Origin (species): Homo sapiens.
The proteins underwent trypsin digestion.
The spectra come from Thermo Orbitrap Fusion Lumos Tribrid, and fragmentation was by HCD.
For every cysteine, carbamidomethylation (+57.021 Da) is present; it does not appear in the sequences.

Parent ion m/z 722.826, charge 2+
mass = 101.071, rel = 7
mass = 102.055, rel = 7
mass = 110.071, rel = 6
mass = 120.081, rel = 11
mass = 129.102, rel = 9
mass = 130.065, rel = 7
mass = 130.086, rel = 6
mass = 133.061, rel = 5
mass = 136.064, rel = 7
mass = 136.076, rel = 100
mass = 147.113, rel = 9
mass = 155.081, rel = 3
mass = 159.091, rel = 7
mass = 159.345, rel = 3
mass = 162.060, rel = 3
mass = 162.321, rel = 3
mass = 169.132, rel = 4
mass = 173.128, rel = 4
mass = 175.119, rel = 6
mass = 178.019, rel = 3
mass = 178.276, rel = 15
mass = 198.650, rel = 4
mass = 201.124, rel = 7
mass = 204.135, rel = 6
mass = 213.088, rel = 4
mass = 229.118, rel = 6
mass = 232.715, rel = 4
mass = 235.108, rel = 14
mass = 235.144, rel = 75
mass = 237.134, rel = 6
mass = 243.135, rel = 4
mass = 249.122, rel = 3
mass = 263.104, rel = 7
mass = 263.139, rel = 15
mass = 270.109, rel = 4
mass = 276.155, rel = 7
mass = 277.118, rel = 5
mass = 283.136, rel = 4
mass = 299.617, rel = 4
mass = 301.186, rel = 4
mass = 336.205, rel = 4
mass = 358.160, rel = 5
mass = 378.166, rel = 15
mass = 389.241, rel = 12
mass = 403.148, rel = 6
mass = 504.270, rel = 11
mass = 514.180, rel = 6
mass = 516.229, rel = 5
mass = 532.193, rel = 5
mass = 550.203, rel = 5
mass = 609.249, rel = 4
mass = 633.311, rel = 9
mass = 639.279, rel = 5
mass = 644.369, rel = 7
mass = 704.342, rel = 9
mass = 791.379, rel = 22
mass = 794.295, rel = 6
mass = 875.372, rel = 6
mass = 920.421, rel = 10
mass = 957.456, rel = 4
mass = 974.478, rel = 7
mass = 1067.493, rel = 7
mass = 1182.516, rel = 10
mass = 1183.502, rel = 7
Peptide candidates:
1) YVDFESAEDLEK - 99%
Chemical formula: C64H93N13O25; Calculated monoisotopic mass: 1443.6406 Da; Intensity explained: 67%; Bonds covered: 10 of 11; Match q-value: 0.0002; Protein match: Nucleolin (NCL, P19338); Residues: 351-362; Taxon: Homo sapiens; Specificity: one end was not made by the enzyme; Order taken from the database: Y1-V2
Peak labels: 147.113 y1, 276.155 y2, 389.241 y3, 504.270 y4, 633.311 y5, 704.342 y6, 791.379 y7, 920.421 y8, 1067.493 y9, 1182.516 y10, 263.139 b2, 378.166 b3, 129.102 y1-H2O, 130.086 y1-NH3, 235.144 a2, 201.124 internal DL-CO, 229.118 internal DL, 235.108 internal DF-CO, 243.135 internal LE, 249.122 internal FE-CO, 263.104 internal DF, 277.118 internal FE, 358.160 internal EDL, 403.148 internal SAED, 102.055 imm(E), 120.081 imm(F), 136.076 imm(Y)